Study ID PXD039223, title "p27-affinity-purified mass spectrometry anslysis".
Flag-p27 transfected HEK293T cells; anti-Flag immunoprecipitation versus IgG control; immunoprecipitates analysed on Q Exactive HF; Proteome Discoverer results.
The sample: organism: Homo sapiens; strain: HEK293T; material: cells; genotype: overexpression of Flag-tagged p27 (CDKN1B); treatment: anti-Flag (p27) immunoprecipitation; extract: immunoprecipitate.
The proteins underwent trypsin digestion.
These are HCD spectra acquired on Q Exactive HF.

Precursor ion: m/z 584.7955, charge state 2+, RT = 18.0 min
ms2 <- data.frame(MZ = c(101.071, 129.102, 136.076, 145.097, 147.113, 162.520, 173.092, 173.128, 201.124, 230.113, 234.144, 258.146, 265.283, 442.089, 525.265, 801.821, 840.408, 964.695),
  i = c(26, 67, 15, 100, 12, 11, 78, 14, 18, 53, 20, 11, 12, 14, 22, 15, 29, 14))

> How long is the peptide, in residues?
Residue count: 11.

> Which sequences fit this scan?
TAGVTVDYQSK
Probability: 0.99

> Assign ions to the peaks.
immonium Q 101.07
y1-H2O 129.10
immonium Y 136.08
a2 145.10
y1 147.11
b2 173.09
internal VT-CO 173.13
internal VT 201.12
b3 230.11
y2 234.14
internal GVT 258.15
y4 525.27
y7 840.41

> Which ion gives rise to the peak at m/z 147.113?
Ion: y1. m/z: 147.113. Corresponds to the last residue (K), charge 1+.

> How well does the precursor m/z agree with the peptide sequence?
Calculated m/z: 584.7959; error: -0.6 ppm.